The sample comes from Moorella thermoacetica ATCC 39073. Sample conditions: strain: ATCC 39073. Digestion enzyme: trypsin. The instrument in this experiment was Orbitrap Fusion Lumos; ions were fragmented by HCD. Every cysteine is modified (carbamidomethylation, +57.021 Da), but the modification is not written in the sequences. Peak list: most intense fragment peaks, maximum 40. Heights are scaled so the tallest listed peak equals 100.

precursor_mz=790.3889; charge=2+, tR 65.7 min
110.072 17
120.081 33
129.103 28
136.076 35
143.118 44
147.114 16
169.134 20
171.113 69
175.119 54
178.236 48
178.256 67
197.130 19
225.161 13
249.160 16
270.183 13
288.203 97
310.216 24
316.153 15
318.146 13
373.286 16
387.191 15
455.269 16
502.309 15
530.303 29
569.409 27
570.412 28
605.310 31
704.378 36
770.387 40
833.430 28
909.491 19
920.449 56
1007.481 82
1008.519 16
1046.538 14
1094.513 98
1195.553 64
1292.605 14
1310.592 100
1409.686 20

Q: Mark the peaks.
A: 175.12: y1; 288.20: y2; 605.31: y5; 704.38: y6; 833.43: y7; 920.45: y8; 1007.48: y9; 1094.51: y10; 1195.55: y11; 1310.59: y12; 171.11: b2; 270.18: b3; 143.12: a2; 316.15: int VDT; 387.19: int AVDT

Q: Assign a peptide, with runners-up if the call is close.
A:
#1 VAVDTSSSEVMADLR: 0.99

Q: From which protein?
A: BREX-1 system phosphatase PglZ type B (Moth_2237, Q2RGB5), residues 711 to 725 (not unique: other genes encoding it, 1).

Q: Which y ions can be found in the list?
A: y1, y2, y5, y6, y7, y8, y9, y10, y11 and y12.